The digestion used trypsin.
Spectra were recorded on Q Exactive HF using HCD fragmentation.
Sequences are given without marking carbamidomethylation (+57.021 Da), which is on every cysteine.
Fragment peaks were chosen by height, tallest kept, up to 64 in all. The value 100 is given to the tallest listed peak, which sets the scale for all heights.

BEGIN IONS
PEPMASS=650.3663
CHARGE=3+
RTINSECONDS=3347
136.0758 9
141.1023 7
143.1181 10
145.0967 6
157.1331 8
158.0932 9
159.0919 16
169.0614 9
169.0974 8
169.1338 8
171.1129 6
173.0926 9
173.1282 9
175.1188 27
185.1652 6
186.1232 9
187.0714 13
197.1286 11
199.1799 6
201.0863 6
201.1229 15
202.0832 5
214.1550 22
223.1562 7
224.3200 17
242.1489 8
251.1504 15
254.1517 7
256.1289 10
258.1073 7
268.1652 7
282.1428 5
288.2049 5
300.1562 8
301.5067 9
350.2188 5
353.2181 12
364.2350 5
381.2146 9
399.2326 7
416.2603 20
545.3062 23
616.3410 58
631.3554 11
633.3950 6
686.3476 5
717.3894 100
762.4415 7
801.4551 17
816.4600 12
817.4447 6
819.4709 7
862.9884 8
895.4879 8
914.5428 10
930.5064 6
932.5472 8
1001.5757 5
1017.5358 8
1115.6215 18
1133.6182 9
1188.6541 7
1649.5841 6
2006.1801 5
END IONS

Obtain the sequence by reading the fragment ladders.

Taking the precursor at m/z 650.3663 with its charge of 3+, we get a neutral mass of 1948.077 Da.

y series, C-terminal end first, starting from the mass of water plus a proton (19.018):
y1 175.1188: +156.1010 = R
y2 288.2049: +113.0861 = L/I
y3 416.2603: +128.0554 = Q
y4 545.3062: +129.0459 = E
y5 616.3410: +71.0348 = A
y6 717.3894: +101.0484 = T
y7 816.4600: +99.0706 = V
y8 930.5064: +114.0464 = N
y9 1017.5358: +87.0294 = S
The whole peptide (MH+) lies 931.55 above the last y ion, matching residues not identified by this step

b series (read from the N-terminus; start 1.007, a proton):
b 187.0714: +186.0641 = a gap that fits W, or A + D, or E + G (order open)
b 300.1562: +113.0848 = L/I
b 762.4415: +462.2853 = residues not identified by this step
b 819.4709: +57.0294 = G
b 932.5472: +113.0763 = L/I
b 1133.6182: +201.0710 = a gap that fits N + S (order open)

Together the steps give <186.0641>L<462.2853>GLSNVTAEQLR, with each open stretch written as its mass. Read L as L or I.

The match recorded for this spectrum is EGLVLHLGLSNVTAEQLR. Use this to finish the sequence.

186.0641 Da is EG, whose residues add up to 186.064.
462.2853 Da is VLHL, whose residues add up to 462.295.
Peptide mass: 1948.074 Da (calculated).

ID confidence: 0.99
Assigned peaks:
717.3894 → y6+
616.3410 → y5+
175.1188 → y1+
545.3062 → y4+
214.1550 → internal-QL-CO
416.2603 → y3+
1115.6215 → b11-H2O+
801.4551 → b8-H2O+
201.1229 → internal-LS
251.1504 → internal-LH
187.0714 → b2+
816.4600 → y7+
631.3554 → b6-H2O+
143.1181 → internal-GL-CO
914.5428 → b9-H2O+
173.0926 → internal-TA
169.0614 → b2-H2O+
381.2146 → b4-H2O+
1133.6182 → b11+
158.0932 → y1-NH3+
173.1282 → internal-LS-CO
242.1489 → internal-QL
932.5472 → b9+
300.1562 → b3+
1017.5358 → y9+
762.4415 → b7+
223.1562 → internal-LH-CO
819.4709 → b8+
258.1073 → internal-EQ
399.2326 → y3-NH3+
201.0863 → internal-AE
145.0967 → internal-TA-CO
171.1129 → internal-GL
930.5064 → y8+
350.2188 → internal-VLH
288.2049 → y2+
1001.5757 → b10-H2O+
282.1428 → b3-H2O+
202.0832 → internal-SN
364.2350 → internal-LHL